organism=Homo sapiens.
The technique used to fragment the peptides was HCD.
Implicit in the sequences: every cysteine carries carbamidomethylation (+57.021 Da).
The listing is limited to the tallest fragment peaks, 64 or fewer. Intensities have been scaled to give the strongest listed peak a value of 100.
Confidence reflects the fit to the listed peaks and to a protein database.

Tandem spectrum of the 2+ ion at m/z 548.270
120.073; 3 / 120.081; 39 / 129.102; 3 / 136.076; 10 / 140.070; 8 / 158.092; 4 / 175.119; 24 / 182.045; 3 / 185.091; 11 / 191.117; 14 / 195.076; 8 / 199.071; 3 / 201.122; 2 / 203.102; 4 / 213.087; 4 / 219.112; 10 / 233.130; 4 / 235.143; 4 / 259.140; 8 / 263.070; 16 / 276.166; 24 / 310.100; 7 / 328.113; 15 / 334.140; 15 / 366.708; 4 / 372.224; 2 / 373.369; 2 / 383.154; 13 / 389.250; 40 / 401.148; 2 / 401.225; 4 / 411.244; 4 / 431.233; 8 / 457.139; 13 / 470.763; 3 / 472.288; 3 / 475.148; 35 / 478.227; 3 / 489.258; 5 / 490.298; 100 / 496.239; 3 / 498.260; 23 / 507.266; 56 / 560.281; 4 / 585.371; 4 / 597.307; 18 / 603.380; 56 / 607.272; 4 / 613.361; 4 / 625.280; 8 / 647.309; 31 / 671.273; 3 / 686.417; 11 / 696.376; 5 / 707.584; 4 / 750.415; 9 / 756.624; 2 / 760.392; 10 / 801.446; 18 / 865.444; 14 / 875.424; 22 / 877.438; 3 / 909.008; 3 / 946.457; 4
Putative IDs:
  ETDM[Oxidation]LTLTR	99%
Monoisotopic mass: 1094.5278 Da
Explained intensity: 49%
Source protein: Fructose-1,6-bisphosphatase isozyme 2 (FBP2, O00757)
Species: Homo sapiens
Order taken from the database: E1-T2
Ion assignments:
ion	m/z
y1-NH3	158.09
y1	175.12
a2	203.10
b2-H2O	213.09
y2-NH3	259.14
int. DM[Oxidation]	263.07
y2	276.17
b3-H2O	328.11
y6-H2O++	366.71
y3-NH3	372.22
y3	389.25
y4-H2O	472.29
b4-H2O	475.15
y4	490.30
y5-H2O	585.37
y5	603.38
y6-CH4SO	686.42
y6	750.42
y7-CH4SO	801.45
y7	865.44